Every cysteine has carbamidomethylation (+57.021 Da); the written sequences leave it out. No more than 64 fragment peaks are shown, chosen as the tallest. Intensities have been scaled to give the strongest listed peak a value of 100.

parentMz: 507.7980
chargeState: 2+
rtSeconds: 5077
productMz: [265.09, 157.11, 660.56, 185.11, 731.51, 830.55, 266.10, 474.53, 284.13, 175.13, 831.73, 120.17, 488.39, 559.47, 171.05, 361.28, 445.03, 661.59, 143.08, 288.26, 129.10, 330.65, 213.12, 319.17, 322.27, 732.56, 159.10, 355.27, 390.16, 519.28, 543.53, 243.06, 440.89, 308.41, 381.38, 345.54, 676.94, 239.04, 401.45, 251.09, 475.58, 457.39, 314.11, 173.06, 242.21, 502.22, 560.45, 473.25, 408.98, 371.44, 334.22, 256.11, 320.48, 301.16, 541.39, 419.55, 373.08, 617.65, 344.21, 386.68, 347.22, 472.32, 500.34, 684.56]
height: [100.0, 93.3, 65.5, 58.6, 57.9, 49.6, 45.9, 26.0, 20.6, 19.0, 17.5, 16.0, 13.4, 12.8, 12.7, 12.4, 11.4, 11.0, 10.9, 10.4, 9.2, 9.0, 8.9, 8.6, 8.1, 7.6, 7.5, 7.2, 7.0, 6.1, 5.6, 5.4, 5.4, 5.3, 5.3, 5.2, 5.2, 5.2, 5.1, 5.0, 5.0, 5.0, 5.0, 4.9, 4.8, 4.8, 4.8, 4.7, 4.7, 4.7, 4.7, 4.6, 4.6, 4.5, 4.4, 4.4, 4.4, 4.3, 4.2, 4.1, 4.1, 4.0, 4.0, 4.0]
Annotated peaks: 175.13 (y1); 361.28 (y2); 474.53 (y3); 660.56 (y4); 330.65 (y4 2+); 731.51 (y5); 830.55 (y6); 185.11 (b2); 284.13 (b3); 355.27 (b4); 541.39 (b5); 344.21 (y2-NH3); 457.39 (y3-NH3); 157.11 (a2 or y1-H2O); 159.10 (immonium W); 475.58 (y3 isotope); 661.59 (y4 isotope); 732.56 (y5 isotope); 831.73 (y6 isotope)
Candidates:
- AIVAWLWR | firm, 99%
Molecular formula: C51H75N13O9
Calculated mass: 1013.5811 Da
Precursor mass error: +0.4 ppm
Matched intensity: 53%
Bond coverage: 6 of 7
Residues the ladder does not order: A1-I2

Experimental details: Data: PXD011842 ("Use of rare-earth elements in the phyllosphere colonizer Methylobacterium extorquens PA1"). The specimen is from Methylorubrum extorquens PA1. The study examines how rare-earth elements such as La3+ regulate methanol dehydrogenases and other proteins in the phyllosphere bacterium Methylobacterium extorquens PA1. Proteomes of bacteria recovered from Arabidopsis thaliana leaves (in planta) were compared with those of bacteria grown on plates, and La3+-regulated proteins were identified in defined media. Conditions of this sample: strain: PA1; material: bacterial cells. The peptides come from proteins digested with trypsin. Fragment spectra were generated by HCD and measured on Orbitrap Fusion. Fragments were measured at unit resolution, so match them within 0.5 m/z.